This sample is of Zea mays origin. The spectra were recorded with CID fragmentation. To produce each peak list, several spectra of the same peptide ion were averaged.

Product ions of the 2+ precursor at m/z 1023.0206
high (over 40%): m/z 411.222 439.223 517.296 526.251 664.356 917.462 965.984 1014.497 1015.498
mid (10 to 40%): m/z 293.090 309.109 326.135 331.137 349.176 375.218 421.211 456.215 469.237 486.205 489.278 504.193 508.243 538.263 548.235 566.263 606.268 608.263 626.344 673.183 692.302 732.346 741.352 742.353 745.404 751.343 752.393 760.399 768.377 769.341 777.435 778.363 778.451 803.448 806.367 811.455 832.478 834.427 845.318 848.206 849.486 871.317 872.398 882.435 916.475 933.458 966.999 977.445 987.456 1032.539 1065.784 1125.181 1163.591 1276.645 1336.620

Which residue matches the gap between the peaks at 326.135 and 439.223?
The gap is 113.088, which matches leucine or isoleucine (L/I), residue mass 113.084.

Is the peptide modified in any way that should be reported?
No reportable modification.

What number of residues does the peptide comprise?
19 residues in total.

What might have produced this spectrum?
1. NPNISGWLEDAALFAAIDK	99%

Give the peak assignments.
b3-NH3 = 309.109, b3 = 326.135, int SGW = 331.137, y3 = 375.218, a4 = 411.222, b4-H2O = 421.211, b4 = 439.223, int PNISG = 469.237, b5-H2O = 508.243, y5 = 517.296, b5 = 526.251, b6-NH3 = 566.263, y6 = 664.356, a7 = 741.352, b7-H2O = 751.343, y14²⁺ = 760.399, b7 = 769.341, y7 = 777.435, b8 = 882.435, y17²⁺ = 917.462, y18²⁺ = 965.984, precursor-NH3²⁺ = 1014.497, y11 = 1163.591, y12 = 1276.645